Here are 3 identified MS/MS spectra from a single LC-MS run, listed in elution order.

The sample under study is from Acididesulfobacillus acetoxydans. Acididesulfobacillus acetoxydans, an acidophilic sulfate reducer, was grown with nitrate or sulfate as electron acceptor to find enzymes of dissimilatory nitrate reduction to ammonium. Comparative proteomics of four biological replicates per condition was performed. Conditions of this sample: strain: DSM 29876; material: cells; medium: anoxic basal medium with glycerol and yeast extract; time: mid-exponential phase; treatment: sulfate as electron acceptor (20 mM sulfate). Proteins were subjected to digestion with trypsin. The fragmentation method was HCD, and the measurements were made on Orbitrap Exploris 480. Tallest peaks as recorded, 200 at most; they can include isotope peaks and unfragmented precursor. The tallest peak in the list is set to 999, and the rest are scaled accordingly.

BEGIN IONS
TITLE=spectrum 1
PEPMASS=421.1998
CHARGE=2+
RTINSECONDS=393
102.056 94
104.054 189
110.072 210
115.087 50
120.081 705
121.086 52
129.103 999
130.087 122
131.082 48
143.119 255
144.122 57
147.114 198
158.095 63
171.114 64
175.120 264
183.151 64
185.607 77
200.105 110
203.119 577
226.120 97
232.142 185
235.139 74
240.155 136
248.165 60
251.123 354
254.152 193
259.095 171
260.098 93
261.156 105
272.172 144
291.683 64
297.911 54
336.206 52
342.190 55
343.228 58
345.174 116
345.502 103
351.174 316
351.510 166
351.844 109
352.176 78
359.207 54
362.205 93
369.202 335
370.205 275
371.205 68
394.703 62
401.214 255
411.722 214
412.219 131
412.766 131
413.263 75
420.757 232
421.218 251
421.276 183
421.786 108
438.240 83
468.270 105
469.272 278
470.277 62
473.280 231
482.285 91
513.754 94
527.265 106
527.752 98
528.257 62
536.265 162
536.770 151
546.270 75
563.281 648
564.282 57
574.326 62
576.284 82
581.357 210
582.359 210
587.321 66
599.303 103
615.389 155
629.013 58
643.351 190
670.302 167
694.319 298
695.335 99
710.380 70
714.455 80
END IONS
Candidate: FMSNTNK (0.98)
Precursor neutral mass: 840.385 Da | Order not shown by the fragments: S3-N4
Peaks accounted for: 129.103 -> y1-H2O; 120.081 -> imm(F); 563.281 -> y5; 251.123 -> a2; 694.319 -> y6; 147.114 -> y1; 104.054 -> imm(M); 130.087 -> y1-NH3; 345.174 -> y3-NH3; 261.156 -> y2; 362.205 -> y3; 564.282 -> y5 M+1; 121.086 -> imm(F) M+1

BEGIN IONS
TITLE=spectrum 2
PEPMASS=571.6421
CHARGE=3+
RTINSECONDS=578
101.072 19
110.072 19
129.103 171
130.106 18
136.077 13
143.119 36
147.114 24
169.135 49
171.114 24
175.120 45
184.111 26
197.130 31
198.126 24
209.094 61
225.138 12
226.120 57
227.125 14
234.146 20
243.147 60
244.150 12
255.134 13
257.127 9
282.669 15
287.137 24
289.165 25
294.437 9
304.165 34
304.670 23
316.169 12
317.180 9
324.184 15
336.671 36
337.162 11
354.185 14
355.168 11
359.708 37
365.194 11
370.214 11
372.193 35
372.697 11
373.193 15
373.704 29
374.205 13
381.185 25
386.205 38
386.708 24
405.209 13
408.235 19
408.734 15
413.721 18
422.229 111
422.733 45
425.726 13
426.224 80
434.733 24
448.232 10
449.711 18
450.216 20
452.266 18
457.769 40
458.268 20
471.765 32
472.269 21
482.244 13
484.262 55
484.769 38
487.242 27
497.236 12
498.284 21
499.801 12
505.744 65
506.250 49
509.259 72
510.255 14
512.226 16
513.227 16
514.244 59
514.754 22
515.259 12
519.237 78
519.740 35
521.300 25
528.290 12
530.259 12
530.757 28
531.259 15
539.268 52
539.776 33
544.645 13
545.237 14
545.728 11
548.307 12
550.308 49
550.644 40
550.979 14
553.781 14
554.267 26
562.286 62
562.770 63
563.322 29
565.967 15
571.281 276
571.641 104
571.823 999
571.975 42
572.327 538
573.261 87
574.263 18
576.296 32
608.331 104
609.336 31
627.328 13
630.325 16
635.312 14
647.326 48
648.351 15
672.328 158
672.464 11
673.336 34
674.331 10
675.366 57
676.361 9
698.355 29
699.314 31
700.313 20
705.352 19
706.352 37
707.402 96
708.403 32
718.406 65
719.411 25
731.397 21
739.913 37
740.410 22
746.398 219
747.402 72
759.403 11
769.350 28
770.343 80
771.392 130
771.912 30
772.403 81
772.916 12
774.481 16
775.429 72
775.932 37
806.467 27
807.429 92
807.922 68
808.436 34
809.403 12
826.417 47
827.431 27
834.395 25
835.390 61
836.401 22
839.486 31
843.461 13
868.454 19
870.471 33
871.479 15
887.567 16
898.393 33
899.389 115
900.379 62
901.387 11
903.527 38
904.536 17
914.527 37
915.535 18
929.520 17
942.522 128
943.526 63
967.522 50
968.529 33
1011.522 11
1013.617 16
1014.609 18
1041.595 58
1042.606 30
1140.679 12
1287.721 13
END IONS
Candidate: VAGRYQAPVVVM[Oxidation]HNR (0.99)
Precursor neutral mass: 1711.904 Da | Order not shown by the fragments: G3-Q6
Peaks accounted for: 746.398 -> b7; 672.328 -> y5; 771.392 -> y6; 942.522 -> b9; 422.229 -> b8 2+; 608.331 -> y5-CH4SO; 571.641 -> prec 3+; 707.402 -> y6-CH4SO; 807.429 -> y14 2+; 573.261 -> y4; 426.224 -> y3; 775.429 -> y14-CH4SO 2+; 747.402 -> b7 M+1; 509.259 -> y4-CH4SO; 718.406 -> a7; 943.526 -> b9 M+1; 1041.595 -> b10; 675.366 -> b6; 484.262 -> y8 2+; 967.522 -> y8; 550.308 -> prec-CH4SO 3+; 826.417 -> b8-NH3; 422.733 -> b8 2+ M+1; 175.120 -> y1; 571.975 -> prec 3+ M+1; 550.644 -> prec-CH4SO 3+ M+1; 903.527 -> y8-CH4SO; 386.205 -> y6 2+; 914.527 -> a9; 739.913 -> y13-CH4SO 2+; 775.932 -> y14-CH4SO 2+ M+1; 143.119 -> a2; 336.671 -> y5 2+; 673.336 -> y5 M+1; 968.529 -> y8 M+1; 870.471 -> y7; 471.765 -> b9 2+; 708.403 -> y6-CH4SO M+1; 609.336 -> y5-CH4SO M+1; 771.912 -> y13 2+; 1042.606 -> b10 M+1; 373.704 -> b7 2+; 806.467 -> y7-CH4SO; 184.111 -> b4-NH3 2+; 719.411 -> a7 M+1; 289.165 -> y2; 521.300 -> b10 2+; 287.137 -> y4 2+; 386.708 -> y6 2+ M+1; 171.114 -> b2; 304.670 -> y5-CH4SO 2+; 740.410 -> y13-CH4SO 2+ M+1; 472.269 -> b9 2+ M+1; 101.072 -> imm(Q); 110.072 -> imm(H); 915.535 -> a9 M+1; 413.721 -> b8-NH3 2+; 574.263 -> y4 M+1; 452.266 -> y8-CH4SO 2+; 904.536 -> y8-CH4SO M+1; 565.967 -> prec-NH3 3+; 871.479 -> y7 M+1; 550.979 -> prec-CH4SO 3+ M+2; 1287.721 -> b12; 843.461 -> b8; 374.205 -> b7 2+ M+1; 255.134 -> y4-CH4SO 2+; 136.077 -> imm(Y); 1140.679 -> b11; 365.194 -> b7-NH3 2+; 448.232 -> int(RYQ)

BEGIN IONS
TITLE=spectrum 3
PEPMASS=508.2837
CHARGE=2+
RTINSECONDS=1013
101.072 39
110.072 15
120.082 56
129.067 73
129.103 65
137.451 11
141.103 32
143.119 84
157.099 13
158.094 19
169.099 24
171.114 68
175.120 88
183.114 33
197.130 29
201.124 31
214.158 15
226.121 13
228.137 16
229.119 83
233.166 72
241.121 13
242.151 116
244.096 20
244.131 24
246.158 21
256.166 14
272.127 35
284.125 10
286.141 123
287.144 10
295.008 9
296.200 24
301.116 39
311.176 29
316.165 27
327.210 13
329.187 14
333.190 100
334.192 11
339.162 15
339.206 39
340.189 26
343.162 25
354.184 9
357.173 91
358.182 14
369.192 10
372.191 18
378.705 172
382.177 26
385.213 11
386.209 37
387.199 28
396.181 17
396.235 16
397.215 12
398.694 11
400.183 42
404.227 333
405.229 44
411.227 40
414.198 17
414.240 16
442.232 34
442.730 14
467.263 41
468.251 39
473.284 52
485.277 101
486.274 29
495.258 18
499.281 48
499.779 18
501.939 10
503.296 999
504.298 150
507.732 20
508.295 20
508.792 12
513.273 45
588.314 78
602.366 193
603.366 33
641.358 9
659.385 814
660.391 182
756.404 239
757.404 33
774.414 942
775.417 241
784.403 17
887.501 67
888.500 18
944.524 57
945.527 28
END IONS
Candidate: AGLDGVVASAR (0.99)
Precursor neutral mass: 1014.553 Da | Order not shown by the fragments: none
Peaks accounted for: 503.296 -> y5; 774.414 -> y8; 659.385 -> y7; 404.227 -> y4; 775.417 -> y8 M+1; 756.404 -> y8-H2O; 602.366 -> y6; 660.391 -> y7 M+1; 378.705 -> y8-H2O 2+; 504.298 -> y5 M+1; 286.141 -> int(GLD); 242.151 -> b3; 485.277 -> a6; 333.190 -> y3; 175.120 -> y1; 143.119 -> int(GL-CO); 229.119 -> int(LD); 129.067 -> b2; 171.114 -> int(GL); 887.501 -> y9; 129.103 -> int(GV-CO); 944.524 -> y10; 499.281 -> prec-H2O 2+; 513.273 -> b6; 405.229 -> y4 M+1; 101.072 -> a2; 272.127 -> int(DGV); 603.366 -> y6 M+1; 757.404 -> y8-H2O M+1; 201.124 -> int(LD-CO); 486.274 -> y5-NH3; 387.199 -> y4-NH3; 945.527 -> y10 M+1; 316.165 -> y3-NH3; 343.162 -> int(GLDG); 246.158 -> y2; 158.094 -> y1-NH3; 499.779 -> prec-H2O 2+ M+1; 495.258 -> b6-H2O; 888.500 -> y9 M+1; 414.198 -> b5; 214.158 -> a3; 256.166 -> int(GVV); 157.099 -> int(GV); 334.192 -> y3 M+1; 385.213 -> int(LDGV); 287.144 -> int(GLD) M+1